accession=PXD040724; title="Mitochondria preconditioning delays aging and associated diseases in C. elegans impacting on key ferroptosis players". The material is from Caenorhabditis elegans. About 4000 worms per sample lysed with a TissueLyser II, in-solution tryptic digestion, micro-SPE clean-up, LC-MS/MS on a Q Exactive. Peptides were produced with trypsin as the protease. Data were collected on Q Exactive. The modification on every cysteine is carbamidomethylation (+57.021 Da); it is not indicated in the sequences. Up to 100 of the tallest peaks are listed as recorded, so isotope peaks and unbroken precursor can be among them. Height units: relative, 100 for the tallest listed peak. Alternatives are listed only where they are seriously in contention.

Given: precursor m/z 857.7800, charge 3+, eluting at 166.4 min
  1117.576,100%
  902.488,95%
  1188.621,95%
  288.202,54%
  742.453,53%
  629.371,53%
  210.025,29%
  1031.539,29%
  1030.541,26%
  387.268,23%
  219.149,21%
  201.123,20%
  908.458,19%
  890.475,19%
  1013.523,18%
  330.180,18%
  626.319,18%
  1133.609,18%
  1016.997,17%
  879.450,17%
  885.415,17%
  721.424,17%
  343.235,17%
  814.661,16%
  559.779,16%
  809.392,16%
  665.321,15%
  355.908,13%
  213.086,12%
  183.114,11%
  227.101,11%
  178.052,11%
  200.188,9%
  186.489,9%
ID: VTFVNFTVTSSSLASQCLNQVLR (0.90)
Chemical formula: C112H183N31O36S | Calculated monoisotopic mass: 2570.3163 Da | Precursor error: +0.7 ppm | Explained intensity: 66% | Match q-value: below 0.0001 | Neutral mass: 2570.318 Da
Labelled peaks: 1117.58 y9 | 902.49 y7 | 1188.62 y10 | 288.20 y2 | 742.45 y6 | 629.37 y5 | 1031.54 y8 13C | 1030.54 y8 | 387.27 y3 | 201.12 b2 | 890.48 b8-H2O | 1013.52 y8-NH3 | 330.18 b3-H2O | 183.11 b2-H2O